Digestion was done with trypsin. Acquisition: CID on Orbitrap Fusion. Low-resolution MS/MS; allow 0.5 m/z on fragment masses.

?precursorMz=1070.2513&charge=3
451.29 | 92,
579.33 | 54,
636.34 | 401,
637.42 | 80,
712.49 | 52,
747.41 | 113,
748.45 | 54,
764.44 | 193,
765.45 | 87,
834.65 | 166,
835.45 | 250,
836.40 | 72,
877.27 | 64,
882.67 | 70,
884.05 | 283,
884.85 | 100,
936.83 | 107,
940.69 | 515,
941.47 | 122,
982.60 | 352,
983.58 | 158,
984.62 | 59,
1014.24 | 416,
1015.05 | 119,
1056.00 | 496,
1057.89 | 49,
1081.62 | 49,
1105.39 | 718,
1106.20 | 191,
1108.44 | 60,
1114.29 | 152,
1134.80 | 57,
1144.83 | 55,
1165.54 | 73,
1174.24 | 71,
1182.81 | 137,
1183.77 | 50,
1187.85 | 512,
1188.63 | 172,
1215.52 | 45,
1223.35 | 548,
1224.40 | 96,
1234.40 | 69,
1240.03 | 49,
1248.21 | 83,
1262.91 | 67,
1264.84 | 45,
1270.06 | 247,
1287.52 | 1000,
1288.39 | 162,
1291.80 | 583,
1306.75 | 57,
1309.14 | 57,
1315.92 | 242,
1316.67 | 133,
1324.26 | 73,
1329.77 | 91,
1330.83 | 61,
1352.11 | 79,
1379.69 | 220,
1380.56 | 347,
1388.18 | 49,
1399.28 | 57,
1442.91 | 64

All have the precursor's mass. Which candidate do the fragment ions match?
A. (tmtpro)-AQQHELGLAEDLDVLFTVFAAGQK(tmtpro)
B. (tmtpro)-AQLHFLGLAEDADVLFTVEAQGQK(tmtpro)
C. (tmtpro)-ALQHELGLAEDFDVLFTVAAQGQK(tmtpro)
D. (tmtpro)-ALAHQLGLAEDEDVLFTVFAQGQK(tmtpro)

D, that is, (tmtpro)-ALAHQLGLAEDEDVLFTVFAQGQK(tmtpro). The counts of b and y ions that match are 8 for A, 12 for B, 11 for C and 24 for D.

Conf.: confident
Ion assignments:
mz,ion
451.29,y1
579.33,y2
636.34,y3
637.42,y3 iso1
712.49,b11(2+)
747.41,y4-17
748.45,y4-17 iso1
764.44,y4
765.45,y4 iso1
834.65,b13(2+)
835.45,y5
836.40,y5 iso1
884.05,b14(2+) or y21(3+)
940.69,b15(2+)
982.60,y6
983.58,y6 iso1
1014.24,b16(2+)
1056.00,b17-18(2+) or b17-17(2+)
1081.62,y7
1114.29,b18(2+)
1165.54,y8-17
1182.81,y8
1183.77,y8 iso1
1187.85,b19(2+)
1223.35,b20(2+)
1287.52,b21(2+)
1306.75,b22-18(2+)
1315.92,b22(2+)
1329.77,y9
1330.83,y9 iso1
1379.69,b23(2+)
1442.91,y10